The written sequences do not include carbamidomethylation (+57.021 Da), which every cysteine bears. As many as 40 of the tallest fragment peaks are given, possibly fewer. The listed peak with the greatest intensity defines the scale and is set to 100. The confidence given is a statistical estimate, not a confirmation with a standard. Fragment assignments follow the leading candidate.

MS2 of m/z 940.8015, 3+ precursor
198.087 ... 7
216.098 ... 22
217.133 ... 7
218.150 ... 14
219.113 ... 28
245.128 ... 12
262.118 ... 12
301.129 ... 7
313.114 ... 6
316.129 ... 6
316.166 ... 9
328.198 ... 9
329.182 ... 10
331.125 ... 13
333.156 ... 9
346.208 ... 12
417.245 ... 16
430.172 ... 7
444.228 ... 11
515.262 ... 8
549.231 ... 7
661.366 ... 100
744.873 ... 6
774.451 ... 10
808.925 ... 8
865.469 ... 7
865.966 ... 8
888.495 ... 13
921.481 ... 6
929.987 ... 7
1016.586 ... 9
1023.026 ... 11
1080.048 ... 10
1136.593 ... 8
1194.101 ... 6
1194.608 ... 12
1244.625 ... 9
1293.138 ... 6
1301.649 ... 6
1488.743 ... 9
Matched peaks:
y2 218.150
y3 346.208
y4 417.245
y6 661.366
y7 774.451
y8 888.495
y9 1016.586
y13 1488.743
y13++ 744.873
y14++ 808.925
y15++ 865.469
y16++ 929.987
y17++ 1023.026
y18++ 1080.048
y19++ 1136.593
y20++ 1194.101
y21++ 1244.625
y22++ 1301.649
b2 219.113
b3 333.156
b5 549.231
y3-H2O 328.198
y3-NH3 329.182
y16-NH3++ 921.481
b3-NH3 316.129
int NT-H2O 198.087
int NT 216.098
int PF-CO 217.133
int PF 245.128
int FN 262.118
int NW 301.129
int NTD-H2O 313.114
int PFA 316.166
int NTD 331.125
int NWE 430.172
int PFAQA 515.262
y15++ M+1 865.966
y20++ M+1 1194.608
Candidate: AFNTDLNWELKDQNDKNIPFAQAK
Conf.: 99%
Precursor mass error: -1.8 ppm
Explained intensity: 97%
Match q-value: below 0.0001
Source protein: UPF0319 protein VSAL_I2129 (VSAL_I2129, B6EI75)
Species: Aliivibrio salmonicida
Order not shown by the fragments: A1-F2, D12-D15, P19-F20, A23-K24

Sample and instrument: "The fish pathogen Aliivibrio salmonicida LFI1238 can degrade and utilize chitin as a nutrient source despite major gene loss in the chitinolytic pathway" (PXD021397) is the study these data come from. Derived from Aliivibrio salmonicida LFI1238. Recorded for this sample: strain: LFI1238; medium: minimal medium with 1% beta-chitin as sole carbon source; time: mid-exponential phase. The peptides result from digestion with trypsin. Mass spectrometer Q Exactive, fragmentation HCD.